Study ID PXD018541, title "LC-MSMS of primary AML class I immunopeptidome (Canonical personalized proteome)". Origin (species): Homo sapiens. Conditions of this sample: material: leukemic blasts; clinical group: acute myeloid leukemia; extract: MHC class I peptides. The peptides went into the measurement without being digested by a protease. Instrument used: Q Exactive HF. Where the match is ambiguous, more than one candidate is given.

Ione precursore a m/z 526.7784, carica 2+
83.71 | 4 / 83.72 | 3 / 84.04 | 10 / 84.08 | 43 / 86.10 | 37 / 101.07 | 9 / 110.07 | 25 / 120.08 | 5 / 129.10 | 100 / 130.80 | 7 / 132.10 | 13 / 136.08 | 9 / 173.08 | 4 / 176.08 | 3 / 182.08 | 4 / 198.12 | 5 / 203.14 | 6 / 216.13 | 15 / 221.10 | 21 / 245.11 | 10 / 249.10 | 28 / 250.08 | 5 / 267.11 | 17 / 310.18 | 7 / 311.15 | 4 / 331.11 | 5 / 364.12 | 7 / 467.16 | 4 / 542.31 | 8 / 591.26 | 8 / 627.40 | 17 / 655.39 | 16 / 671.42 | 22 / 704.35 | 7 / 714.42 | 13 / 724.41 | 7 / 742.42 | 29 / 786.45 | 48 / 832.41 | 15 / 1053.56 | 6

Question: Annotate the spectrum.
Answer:
84.04  immonium E-H2O
86.10  immonium L/I
101.07  immonium Q
110.07  immonium H
132.10  y_1
203.14  y_2
249.10  b_2-H2O
267.11  b_2
364.12  b_3-H2O
591.26  b_5-H2O
671.42  y_6
704.35  b_6-H2O
786.45  y_7
832.41  b_7-H2O

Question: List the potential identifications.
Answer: EHDARIQAL
Reliability: 0.99
Other possibilities: none close

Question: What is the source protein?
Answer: F-box/WD repeat-containing protein 8 (FBXW8, Q8N3Y1), residues 297 to 305.

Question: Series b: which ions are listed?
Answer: b2.